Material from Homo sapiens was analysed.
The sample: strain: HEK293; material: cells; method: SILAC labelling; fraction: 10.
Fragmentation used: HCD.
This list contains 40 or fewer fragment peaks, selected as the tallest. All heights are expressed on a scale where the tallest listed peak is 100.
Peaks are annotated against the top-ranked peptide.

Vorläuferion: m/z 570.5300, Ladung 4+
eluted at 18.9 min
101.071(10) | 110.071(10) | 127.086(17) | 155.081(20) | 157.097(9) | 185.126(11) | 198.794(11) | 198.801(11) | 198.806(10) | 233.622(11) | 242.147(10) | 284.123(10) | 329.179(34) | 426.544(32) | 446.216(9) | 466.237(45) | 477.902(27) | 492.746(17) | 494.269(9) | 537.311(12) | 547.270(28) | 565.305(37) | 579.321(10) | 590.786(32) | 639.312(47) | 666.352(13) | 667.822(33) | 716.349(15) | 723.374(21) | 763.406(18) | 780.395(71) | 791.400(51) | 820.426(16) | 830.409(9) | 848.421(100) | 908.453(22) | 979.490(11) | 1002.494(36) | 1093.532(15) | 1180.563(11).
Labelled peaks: none
Best candidate: ANEM[Oxidation]KSGGGPGPSGSETPPPPRR (confidence 0.55); or none of these (confidence 0.45)
Neutral mass: 2278.091 Da